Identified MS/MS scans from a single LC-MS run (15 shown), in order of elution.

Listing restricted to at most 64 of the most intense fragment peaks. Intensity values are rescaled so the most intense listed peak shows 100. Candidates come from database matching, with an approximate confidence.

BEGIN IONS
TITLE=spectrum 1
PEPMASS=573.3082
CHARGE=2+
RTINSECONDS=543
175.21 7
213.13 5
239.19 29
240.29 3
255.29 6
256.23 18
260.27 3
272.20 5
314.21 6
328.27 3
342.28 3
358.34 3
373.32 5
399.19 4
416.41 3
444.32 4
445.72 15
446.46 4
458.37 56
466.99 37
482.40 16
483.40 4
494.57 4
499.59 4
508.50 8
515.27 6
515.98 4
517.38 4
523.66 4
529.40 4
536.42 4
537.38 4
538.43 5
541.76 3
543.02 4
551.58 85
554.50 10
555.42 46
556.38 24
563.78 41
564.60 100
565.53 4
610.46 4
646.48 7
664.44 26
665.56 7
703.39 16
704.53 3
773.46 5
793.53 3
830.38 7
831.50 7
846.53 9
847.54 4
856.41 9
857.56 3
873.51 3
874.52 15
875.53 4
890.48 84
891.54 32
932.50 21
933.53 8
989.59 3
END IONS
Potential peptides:
  VRPEQYTPR, probability 0.99
PTMs: none; Molecular formula: C50H80N16O15; Theoretical neutral mass: 1144.5989 Da; Precursor mass error: +2.6 ppm; Explained intensity: 47%
Fragment matches:
y1 175.21
b2-NH3 239.19
y2-NH3 255.29
b2 256.23
y2 272.20
y3 373.32
y7++ 445.72
b4 482.40
b4 13C 483.40
y4 536.42
prec-H2O++ 564.60
b5 610.46
y5-H2O 646.48
y5 664.44
y5 13C 665.56
b6 773.46
y6 793.53
a7 846.53
b7-H2O 856.41
y7-NH3 873.51
b7 874.52
b7 13C 875.53
y7 890.48
y7 13C 891.54

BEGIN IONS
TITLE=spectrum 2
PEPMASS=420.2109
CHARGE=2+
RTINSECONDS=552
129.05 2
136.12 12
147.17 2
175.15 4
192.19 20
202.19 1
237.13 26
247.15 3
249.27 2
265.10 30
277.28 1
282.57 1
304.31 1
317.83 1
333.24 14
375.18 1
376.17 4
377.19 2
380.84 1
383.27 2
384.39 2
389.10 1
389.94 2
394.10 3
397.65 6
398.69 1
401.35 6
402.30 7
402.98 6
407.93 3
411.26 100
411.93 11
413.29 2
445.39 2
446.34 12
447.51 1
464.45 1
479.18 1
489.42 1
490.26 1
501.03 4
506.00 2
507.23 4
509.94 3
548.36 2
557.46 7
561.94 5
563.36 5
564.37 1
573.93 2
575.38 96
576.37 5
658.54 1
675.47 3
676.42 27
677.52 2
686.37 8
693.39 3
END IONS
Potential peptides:
  YTELGEK, probability 0.99
PTMs: none; Molecular formula: C37H58N8O14; Theoretical neutral mass: 838.4072 Da; Precursor mass error: -0.0 ppm; Explained intensity: 70%
Fragment matches:
y1 147.17
a2 237.13
b2-H2O 247.15
b2 265.10
y3 333.24
b3-H2O 376.17
b3 394.10
prec-H2O++ 411.26
y4 446.34
y4 13C 447.51
b4 507.23
y5 575.38
y5 13C 576.37
b6-H2O 675.47
y6 676.42
y6 13C 677.52
b6 693.39

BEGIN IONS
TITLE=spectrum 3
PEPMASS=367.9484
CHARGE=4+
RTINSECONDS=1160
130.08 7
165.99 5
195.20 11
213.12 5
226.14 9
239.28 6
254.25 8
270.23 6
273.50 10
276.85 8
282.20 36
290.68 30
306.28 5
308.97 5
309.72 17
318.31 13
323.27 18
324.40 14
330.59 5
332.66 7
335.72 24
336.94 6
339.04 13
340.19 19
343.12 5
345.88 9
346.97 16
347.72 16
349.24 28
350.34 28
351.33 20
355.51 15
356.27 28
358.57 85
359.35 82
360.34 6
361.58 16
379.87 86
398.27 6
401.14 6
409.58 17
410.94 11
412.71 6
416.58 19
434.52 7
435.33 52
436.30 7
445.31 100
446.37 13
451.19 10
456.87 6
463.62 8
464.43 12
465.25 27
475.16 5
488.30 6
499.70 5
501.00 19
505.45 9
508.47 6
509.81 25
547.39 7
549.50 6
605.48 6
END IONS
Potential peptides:
  GHQQEMLTQIRK, probability 0.99
PTMs: none; Molecular formula: C61H105N21O19S; Theoretical neutral mass: 1467.7616 Da; Precursor mass error: +1.9 ppm; Explained intensity: 29%
Fragment matches:
b2 195.20
b4++ 226.14
b5++ 290.68
b3 or y5++ 323.27
b6++ 356.27
y6++ 379.87
b7++ 412.71
y7++ 445.31
b4 451.19
y8++ 509.81

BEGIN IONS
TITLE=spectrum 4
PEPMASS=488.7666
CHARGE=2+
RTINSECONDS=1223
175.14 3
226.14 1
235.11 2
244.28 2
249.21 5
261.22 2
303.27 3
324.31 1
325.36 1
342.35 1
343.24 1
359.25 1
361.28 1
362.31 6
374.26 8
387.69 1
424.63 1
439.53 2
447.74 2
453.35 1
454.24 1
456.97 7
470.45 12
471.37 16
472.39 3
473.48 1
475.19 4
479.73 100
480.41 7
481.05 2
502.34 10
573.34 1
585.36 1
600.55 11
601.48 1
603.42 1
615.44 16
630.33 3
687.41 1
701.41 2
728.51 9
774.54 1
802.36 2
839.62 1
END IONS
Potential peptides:
  M(+15.99)TLLQAQR, probability 0.99
PTMs: oxidation on M1; Molecular formula: C40H73N13O13S; Theoretical neutral mass: 975.5172 Da; Precursor mass error: +1.5 ppm; Explained intensity: 63%
Fragment matches:
y1 175.14
b2 249.21
y2 303.27
b3 362.31
y3 374.26
b4 475.19
prec-H2O++ 479.73
y4 502.34
y5 615.44
y6 728.51
b7 802.36

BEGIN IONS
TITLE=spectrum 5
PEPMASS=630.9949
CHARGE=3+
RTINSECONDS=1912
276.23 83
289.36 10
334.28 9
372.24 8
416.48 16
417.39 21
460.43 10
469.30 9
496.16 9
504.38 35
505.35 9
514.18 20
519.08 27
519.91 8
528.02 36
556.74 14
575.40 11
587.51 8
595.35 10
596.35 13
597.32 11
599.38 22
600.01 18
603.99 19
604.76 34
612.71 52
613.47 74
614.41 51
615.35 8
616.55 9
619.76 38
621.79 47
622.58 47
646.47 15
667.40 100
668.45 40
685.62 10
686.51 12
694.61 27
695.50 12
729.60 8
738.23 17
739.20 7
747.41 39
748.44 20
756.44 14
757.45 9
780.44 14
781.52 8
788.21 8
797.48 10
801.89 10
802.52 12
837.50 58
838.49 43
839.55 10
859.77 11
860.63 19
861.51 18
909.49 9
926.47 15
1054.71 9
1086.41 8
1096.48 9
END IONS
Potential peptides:
  GLKPENTTNVGIYSQNR, probability 0.99
PTMs: none; Molecular formula: C80H131N25O28; Theoretical neutral mass: 1889.9595 Da; Precursor mass error: +1.8 ppm; Explained intensity: 35%
Fragment matches:
y2 289.36
y5++ 334.28
y3 417.39
y4 504.38
y4 13C 505.35
b10-H2O++ 519.08
b10++ 528.02
b11++ 556.74
b12-H2O++ 603.99
y5 667.40
y5 13C 668.45
b13-H2O++ 685.62
b13++ 694.61
b14++ 738.23
y6 780.44
y6 13C 781.52
y14-H2O++ 788.21
b15++ 801.89
y7 837.50
b10 1054.71

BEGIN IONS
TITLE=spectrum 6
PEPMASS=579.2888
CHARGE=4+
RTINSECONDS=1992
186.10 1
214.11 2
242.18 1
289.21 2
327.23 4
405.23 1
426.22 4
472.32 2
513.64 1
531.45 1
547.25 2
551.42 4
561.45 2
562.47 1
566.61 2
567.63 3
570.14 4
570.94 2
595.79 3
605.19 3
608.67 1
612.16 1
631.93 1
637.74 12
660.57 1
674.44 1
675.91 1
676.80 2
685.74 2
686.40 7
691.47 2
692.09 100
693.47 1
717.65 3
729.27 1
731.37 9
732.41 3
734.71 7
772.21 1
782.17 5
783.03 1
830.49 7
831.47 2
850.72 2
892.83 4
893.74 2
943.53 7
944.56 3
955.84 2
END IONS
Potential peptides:
  LKYPLHENERENMEIENR, probability 0.99
PTMs: none; Molecular formula: C98H156N30O33S; Theoretical neutral mass: 2313.1172 Da; Precursor mass error: +3.8 ppm; Explained intensity: 55%
Fragment matches:
y2 289.21
y9++ 595.79
y14+++ 605.19
y15+++ 637.74
y16+++ 692.09
y11++ 717.65
y12++ 782.17
y13++ 850.72

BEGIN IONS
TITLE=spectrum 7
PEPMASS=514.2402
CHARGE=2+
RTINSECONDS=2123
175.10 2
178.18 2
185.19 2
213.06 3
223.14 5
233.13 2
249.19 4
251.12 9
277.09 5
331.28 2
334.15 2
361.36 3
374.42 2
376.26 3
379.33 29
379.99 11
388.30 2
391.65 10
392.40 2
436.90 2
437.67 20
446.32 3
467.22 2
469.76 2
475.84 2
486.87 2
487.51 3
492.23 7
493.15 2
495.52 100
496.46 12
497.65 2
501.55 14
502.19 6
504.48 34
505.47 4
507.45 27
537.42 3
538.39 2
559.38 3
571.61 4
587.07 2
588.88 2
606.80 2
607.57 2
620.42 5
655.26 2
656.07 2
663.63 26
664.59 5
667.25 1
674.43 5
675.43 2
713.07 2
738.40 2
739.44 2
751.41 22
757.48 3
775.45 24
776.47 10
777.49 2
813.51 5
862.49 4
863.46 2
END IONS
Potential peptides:
  LYMQMADR, probability 0.90
PTMs: none; Molecular formula: C43H70N12O13S2; Theoretical neutral mass: 1026.4627 Da; Precursor mass error: +3.1 ppm; Explained intensity: 11%
Fragment matches:
a2 249.19
b2 277.09
y3 361.36
y6++ 376.26
y4 492.23
y4 13C 493.15
y5 620.42
b6 738.40
y6 751.41

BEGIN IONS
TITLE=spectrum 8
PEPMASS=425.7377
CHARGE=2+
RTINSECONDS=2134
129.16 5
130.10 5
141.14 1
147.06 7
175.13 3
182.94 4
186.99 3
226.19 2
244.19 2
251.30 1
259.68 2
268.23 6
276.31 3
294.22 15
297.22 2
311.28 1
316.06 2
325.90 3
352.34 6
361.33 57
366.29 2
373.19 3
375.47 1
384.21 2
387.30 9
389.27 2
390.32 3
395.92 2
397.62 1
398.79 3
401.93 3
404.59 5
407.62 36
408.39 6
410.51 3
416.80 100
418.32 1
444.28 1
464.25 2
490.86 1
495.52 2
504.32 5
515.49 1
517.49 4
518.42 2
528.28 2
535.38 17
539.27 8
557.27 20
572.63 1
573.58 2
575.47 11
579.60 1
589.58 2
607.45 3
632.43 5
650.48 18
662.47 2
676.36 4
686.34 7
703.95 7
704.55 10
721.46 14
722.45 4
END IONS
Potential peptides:
  (+42.01)-SADKLFK, probability 0.95
PTMs: acetylation on the N-terminus; Molecular formula: C39H63N9O12; Theoretical neutral mass: 849.4596 Da; Precursor mass error: +1.4 ppm; Explained intensity: 71%
Fragment matches:
y1-H2O 129.16
y1 147.06
y4++ 268.23
y2 294.22
y6++ 361.33
y3-NH3 390.32
y3 407.62
prec-H2O++ 416.80
y4 535.38
b5-H2O 539.27
b5 557.27
y5-H2O 632.43
y5 650.48
a6 676.36
b6-H2O 686.34
b6 or y6-NH3 704.55
y6 721.46
y6 13C 722.45

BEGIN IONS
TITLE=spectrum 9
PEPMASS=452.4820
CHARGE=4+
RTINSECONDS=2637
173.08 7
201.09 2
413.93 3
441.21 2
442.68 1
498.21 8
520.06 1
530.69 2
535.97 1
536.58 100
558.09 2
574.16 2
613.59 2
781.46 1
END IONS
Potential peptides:
  SIDSRPLPDWYDKSK, probability 0.90
PTMs: none; Molecular formula: C81H123N21O26; Theoretical neutral mass: 1805.8948 Da; Precursor mass error: +2.3 ppm; Explained intensity: 89%
Fragment matches:
a2 173.08
b2 201.09
y6++ 413.93
y12+++ 498.21
y13+++ 536.58

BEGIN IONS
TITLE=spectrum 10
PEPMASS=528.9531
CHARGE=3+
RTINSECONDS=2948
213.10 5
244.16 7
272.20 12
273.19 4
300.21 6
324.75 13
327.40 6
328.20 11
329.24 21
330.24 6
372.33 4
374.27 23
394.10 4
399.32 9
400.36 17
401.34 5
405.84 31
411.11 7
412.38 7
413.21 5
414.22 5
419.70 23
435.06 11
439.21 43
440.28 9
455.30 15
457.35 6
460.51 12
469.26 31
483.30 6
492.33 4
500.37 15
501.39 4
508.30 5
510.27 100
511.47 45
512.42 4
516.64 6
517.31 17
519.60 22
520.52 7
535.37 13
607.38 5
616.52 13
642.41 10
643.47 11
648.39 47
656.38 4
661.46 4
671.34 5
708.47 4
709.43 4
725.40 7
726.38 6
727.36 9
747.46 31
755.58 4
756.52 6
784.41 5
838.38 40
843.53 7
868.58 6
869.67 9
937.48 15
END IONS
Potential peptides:
  YGFKNDIVLYQPK, probability 0.99
PTMs: none; Molecular formula: C76H113N17O20; Theoretical neutral mass: 1583.8348 Da; Precursor mass error: +1.7 ppm; Explained intensity: 32%
Fragment matches:
y2 244.16
y5++ 324.75
y3 372.33
y6++ 374.27
b7++ 419.70
b8++ 469.26
y4 535.37
b10++ 607.38
y5 648.39
b11++ 671.34
b6 725.40
y6 747.46
b7 838.38
y7-NH3 843.53
b8 937.48

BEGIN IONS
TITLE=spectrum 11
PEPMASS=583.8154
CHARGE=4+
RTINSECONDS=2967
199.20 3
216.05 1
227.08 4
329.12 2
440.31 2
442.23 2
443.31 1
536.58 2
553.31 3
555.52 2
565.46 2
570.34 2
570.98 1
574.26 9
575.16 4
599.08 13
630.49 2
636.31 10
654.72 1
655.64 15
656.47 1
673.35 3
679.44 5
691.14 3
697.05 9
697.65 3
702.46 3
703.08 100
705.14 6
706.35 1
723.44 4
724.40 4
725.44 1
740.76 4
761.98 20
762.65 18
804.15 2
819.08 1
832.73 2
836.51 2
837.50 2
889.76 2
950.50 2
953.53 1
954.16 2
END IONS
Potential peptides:
  IIAEGANGPTTMGADKIFLERK, probability 0.90
PTMs: none; Molecular formula: C102H170N28O32S; Theoretical neutral mass: 2331.2257 Da; Precursor mass error: +2.9 ppm; Explained intensity: 44%
Fragment matches:
a2 199.20
b2 227.08
y18+++ 636.31
y20+++ 703.08
y12++ 705.14
y16++ 889.76

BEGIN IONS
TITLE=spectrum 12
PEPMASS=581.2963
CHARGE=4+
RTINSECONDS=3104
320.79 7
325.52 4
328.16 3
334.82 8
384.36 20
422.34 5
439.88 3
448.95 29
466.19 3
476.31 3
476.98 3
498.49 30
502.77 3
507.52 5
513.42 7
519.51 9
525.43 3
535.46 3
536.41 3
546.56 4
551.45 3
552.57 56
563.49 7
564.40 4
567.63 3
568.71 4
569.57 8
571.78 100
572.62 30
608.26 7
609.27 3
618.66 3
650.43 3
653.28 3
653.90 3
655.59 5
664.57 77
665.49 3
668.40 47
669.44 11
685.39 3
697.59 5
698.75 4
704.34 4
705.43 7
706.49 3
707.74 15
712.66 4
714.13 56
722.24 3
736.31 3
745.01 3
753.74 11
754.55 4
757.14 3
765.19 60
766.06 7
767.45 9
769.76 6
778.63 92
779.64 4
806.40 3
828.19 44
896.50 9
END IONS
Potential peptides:
  VRPDTVVEVWKGGYQNEMSK, probability 0.99
PTMs: none; Molecular formula: C102H160N28O32S; Theoretical neutral mass: 2321.1474 Da; Precursor mass error: +3.7 ppm; Explained intensity: 56%
Fragment matches:
b7++ 384.36
b8++ 448.95
b9++ 498.49
y13+++ 519.51
y14+++ 552.57
y5 608.26
y5 13C 609.27
b6-H2O 650.43
y11++ 664.57
b6 668.40
b6 13C 669.44
y12++ 714.13
y6 736.31
b7 767.45
y13++ 778.63
y14++ 828.19
b8 896.50

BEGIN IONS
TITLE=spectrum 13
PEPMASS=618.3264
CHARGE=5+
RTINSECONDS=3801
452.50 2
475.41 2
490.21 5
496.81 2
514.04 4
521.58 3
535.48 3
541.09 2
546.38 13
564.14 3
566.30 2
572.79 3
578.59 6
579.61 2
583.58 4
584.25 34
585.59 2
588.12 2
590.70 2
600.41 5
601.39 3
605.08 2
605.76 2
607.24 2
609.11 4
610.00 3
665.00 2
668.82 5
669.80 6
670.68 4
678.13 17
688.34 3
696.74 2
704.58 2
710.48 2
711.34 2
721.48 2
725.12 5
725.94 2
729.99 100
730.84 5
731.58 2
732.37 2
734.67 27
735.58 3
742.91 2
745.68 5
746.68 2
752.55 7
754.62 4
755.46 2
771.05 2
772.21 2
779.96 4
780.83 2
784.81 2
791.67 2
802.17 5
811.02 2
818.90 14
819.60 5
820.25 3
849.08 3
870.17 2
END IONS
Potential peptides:
  ATPAAAVKPFFYQDILQAEGPHDTPFKK, probability 0.90
PTMs: none; Molecular formula: C145H215N35O40; Theoretical neutral mass: 3086.5866 Da; Precursor mass error: +2.9 ppm; Explained intensity: 12%
Fragment matches:
y12++ 678.13
y13++ 734.67

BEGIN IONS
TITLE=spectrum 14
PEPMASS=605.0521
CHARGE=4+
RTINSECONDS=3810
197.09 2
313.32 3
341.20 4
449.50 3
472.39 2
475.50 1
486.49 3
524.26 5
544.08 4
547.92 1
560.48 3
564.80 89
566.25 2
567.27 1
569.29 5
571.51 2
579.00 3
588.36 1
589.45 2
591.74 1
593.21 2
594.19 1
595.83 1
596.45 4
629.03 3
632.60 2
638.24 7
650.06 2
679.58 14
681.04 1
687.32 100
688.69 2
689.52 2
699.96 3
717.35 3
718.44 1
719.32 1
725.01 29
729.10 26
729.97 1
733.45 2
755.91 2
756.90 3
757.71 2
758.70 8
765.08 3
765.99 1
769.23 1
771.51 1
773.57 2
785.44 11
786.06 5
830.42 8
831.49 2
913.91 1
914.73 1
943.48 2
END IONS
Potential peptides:
  SGTIFDNILVTDDEKHAEEVGK, probability 0.99
PTMs: none; Molecular formula: C104H165N27O39; Theoretical neutral mass: 2416.1758 Da; Precursor mass error: +1.4 ppm; Explained intensity: 51%
Fragment matches:
b4-H2O 341.20
y11++ 629.03
y12++ 679.58
y18+++ or b13-H2O++ 687.32
b7-H2O 717.35
b7-H2O 13C 718.44
y19+++ 725.01
y13++ 729.10
y14++ 785.44
b8-H2O 830.42
b8-H2O 13C 831.49
b9-H2O 943.48

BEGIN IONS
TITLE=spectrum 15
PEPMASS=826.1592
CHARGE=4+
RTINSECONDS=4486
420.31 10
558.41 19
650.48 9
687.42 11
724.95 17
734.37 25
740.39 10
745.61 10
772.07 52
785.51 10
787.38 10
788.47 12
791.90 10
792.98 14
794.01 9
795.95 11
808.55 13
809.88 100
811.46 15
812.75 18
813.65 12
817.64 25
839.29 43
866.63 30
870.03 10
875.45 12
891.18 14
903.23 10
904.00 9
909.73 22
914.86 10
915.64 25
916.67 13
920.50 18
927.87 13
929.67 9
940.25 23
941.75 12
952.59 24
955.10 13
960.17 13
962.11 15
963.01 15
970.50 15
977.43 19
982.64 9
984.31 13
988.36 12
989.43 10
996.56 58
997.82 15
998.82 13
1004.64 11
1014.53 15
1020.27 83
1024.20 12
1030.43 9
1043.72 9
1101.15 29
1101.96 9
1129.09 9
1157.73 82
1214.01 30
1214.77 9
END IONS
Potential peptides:
  KPLEFGYDYWYQPYHNVLISTEWGAPK, probability 0.90
PTMs: none; Molecular formula: C160H217N35O42; Theoretical neutral mass: 3300.5920 Da; Precursor mass error: +4.7 ppm; Explained intensity: 45%
Fragment matches:
y5 558.41
b10++ 650.48
y6 687.42
b18+++ 772.07
y7 788.47
b12++ 795.95
b19+++ 809.88
y8 875.45
y16++ 920.50
y9-H2O 970.50
y9 988.36
y9 13C 989.43
b24+++ 996.56
b25+++ 1020.27
b17++ 1101.15
b18++ 1157.73
b19++ 1214.01

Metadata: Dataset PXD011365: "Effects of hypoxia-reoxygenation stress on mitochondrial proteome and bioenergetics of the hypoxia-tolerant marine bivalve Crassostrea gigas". The sample originates from Magallana gigas. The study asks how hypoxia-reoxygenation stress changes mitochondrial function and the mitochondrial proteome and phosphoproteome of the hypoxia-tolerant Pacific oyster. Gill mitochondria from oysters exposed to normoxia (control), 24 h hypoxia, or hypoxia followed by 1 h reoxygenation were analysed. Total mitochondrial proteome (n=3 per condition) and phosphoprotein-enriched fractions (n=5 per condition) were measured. Gill mitochondria isolated; total proteins separated by 1D PAGE and in-gel trypsin digested (LTQ Orbitrap Classic), or phosphoproteins enriched with Pro-Q Diamond, short 1D PAGE cleanup, in-gel digestion, StageTips; C18 nanoLC, data-dependent CID MS/MS on LTQ Orbitrap Velos. The sample: material: gill mitochondria. Proteins were digested with trypsin. Acquired with CID fragmentation. Fragment m/z values are accurate only to about 0.5.